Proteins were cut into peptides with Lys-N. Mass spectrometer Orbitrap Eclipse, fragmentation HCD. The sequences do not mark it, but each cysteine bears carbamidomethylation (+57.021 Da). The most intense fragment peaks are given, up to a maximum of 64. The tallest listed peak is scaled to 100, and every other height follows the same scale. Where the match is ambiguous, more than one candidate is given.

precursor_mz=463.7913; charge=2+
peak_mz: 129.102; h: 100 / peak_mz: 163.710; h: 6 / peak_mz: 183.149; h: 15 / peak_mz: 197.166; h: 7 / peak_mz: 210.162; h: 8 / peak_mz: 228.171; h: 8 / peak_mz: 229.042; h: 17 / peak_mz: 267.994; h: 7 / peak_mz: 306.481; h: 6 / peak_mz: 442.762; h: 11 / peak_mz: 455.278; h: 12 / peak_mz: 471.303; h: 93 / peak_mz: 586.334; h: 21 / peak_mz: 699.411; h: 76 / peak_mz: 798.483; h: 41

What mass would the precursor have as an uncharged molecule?
Mass (neutral) 925.568 Da, computed as (m/z − 1.00728) × 2.

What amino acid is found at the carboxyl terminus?
A, alanine.

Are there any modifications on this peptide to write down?
None.

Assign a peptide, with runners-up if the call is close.
1) KVIDPKRA, 99%

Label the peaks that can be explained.
b2-H2O 210.162, b2 228.171, prec-NH3++ 455.278, y4 471.303, y5 586.334, y6 699.411, y7 798.483

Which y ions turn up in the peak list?
y4, y5, y6 and y7.

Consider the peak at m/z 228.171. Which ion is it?
The identity of the m/z 228.171 peak is b2: the first 2 residues (KV), charge 1+.